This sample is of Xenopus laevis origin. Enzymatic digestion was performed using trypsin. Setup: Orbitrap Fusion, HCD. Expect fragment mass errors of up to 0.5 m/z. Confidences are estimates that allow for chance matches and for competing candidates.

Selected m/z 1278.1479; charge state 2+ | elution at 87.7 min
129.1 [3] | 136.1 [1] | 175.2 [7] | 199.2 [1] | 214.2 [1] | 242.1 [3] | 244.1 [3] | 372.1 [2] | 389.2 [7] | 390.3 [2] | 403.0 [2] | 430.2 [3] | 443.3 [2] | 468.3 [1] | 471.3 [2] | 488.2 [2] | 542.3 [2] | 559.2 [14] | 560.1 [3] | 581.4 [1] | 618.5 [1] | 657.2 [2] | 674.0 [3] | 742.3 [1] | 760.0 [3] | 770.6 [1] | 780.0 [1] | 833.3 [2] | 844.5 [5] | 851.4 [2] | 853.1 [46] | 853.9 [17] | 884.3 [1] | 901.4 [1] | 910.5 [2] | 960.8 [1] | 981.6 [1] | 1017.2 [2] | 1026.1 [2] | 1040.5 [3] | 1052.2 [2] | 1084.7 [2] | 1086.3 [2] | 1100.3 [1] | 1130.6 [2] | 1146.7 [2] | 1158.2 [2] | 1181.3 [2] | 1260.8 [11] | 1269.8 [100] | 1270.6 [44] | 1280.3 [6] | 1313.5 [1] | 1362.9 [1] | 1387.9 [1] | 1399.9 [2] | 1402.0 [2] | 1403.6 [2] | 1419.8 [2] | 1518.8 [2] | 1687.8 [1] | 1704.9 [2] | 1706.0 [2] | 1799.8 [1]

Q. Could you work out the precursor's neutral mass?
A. From (m/z − 1.00728) × 2 we get 2554.281 Da.

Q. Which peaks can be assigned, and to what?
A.
y1 175.2
b2 242.1
b3 389.2
b3 isotope 390.3
y3 430.2
b4 488.2
y4 559.2
y4 isotope 560.1
y5-NH3 657.2
y13++ 760.0
b7-H2O 833.3
y15++ 853.1

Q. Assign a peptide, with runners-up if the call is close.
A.
- QLFVFTDGEVGNTNFVIDEVRR (99%)

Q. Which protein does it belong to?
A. MGC83495 protein (vwa5a.2.L, Q6IND5), residues 387 to 408.